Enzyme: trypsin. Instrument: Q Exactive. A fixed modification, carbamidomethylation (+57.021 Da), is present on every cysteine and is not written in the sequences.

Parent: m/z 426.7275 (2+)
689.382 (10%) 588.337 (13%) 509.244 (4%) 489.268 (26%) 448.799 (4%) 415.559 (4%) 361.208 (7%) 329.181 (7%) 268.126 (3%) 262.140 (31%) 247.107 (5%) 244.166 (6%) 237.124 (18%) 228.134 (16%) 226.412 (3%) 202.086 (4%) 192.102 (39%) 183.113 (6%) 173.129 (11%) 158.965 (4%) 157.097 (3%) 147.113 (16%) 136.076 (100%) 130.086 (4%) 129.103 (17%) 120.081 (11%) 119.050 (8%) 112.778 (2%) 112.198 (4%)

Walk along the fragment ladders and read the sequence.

With m/z 426.7275 and charge 2+, the precursor has a neutral mass of 851.440 Da.

y series read C-terminus first; origin at water plus a proton (19.018):
y1 147.113: +128.095 = K
y2 262.140: +115.027 = D
y3 361.208: +99.068 = V
y(n) 489.268: +128.060 = a gap (could be Q, or A + G, in either order)
y(n) 588.337: +99.069 = V
y(n) 689.382: +101.045 = T
Beyond the last y ion, up to the whole peptide (MH+): 163.07 = Y

Together the steps give YTV[128.060 Da]VDK, with each open stretch written as its mass.

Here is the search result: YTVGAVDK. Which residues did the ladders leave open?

GA accounts for the 128.060 gap (calc. 128.059).
Calculated mass 851.439 Da; observed 851.440 Da.

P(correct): 0.99
Annotated peaks:
129.103: y1-H2O
130.086: y1-NH3
136.076: Y immonium
147.113: y1
157.097: int(VG)
228.134: int(VGA)
237.124: a2
247.107: b2-H2O
262.140: y2
329.181: int(TVGA)
361.208: y3
489.268: y5
588.337: y6
689.382: y7